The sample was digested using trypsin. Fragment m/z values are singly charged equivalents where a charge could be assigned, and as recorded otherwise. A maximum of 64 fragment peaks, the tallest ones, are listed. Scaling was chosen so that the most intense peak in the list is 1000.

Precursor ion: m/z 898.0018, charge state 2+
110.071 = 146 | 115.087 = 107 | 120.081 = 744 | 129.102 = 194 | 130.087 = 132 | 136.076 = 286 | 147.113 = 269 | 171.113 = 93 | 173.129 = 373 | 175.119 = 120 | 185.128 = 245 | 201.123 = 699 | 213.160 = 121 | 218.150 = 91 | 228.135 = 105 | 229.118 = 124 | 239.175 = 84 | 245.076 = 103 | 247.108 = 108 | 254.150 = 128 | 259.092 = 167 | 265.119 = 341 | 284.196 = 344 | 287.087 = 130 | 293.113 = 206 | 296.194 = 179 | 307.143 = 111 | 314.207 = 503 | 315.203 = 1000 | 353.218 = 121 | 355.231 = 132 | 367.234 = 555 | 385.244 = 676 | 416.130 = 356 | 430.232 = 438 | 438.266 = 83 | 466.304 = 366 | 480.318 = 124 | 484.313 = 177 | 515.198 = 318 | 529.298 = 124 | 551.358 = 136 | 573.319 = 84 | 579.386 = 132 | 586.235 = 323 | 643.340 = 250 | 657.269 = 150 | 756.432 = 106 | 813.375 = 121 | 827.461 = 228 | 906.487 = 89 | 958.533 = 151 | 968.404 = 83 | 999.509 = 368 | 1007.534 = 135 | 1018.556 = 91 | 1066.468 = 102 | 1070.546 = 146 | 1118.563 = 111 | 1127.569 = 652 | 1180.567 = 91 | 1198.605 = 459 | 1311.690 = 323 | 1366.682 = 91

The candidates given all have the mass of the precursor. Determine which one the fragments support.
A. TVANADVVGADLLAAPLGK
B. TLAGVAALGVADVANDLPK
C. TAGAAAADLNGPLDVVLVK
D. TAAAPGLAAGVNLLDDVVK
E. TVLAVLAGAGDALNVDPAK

TVLAVLAGAGDALNVDPAK (E).

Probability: 99%
Fragment matches:
147.11  y1
218.15  y2
315.20  y3
430.23  y4
529.30  y5
643.34  y6
827.46  y8
999.51  y10
1070.55  y11
1127.57  y12
1198.61  y13
1311.69  y14
201.12  b2
314.21  b3
385.24  b4
484.31  b5
129.10  y1-18
130.09  y1-17
296.19  b3-18
367.23  b4-18
466.30  b5-18
579.39  b6-18
173.13  a2
171.11  internal AV
185.13  internal LA
213.16  internal VL
228.14  internal LN
284.20  internal VLA
355.23  internal AVLA